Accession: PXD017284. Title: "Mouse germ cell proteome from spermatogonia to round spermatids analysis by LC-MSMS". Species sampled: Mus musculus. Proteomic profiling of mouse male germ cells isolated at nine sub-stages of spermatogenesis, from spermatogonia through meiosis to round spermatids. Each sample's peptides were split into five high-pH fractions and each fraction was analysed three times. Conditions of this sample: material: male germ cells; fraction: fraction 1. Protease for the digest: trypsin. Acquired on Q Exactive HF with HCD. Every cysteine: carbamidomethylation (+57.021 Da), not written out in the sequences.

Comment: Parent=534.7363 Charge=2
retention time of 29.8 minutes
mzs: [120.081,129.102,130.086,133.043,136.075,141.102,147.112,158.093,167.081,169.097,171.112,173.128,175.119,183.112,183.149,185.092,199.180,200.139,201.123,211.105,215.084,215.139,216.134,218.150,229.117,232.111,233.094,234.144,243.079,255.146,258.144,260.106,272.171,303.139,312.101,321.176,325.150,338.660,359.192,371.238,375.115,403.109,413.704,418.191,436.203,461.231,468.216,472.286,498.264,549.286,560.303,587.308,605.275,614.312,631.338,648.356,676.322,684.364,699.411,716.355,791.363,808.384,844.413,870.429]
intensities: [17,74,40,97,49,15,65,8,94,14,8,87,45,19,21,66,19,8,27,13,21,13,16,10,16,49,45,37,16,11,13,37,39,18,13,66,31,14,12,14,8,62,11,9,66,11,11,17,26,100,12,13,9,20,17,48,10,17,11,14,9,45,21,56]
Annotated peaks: y1-H2O+ 129.10 | y1-NH3+ 130.09 | immonium C(cam) 133.04 | y1+ 147.11 | y2-H2O+ 216.13 | a2+ 233.09 | y2+ 234.14 | b2-H2O+ 243.08 | y3+ 321.18 | b3-H2O+ 403.11 | y4-H2O+ 418.19 | y4+ 436.20 | y5+ 549.29 | y6+ 648.36 | y7-NH3+ 791.36 | y7+ 808.38
Candidate peptides:
#1 EMCVLDSSK 99%
Chemical formula: C42H73N11O17S2; Mass error: -4.4 ppm; Intensity explained: 42%; Precursor neutral mass: 1067.458 Da; Order not shown by the fragments: E1-M2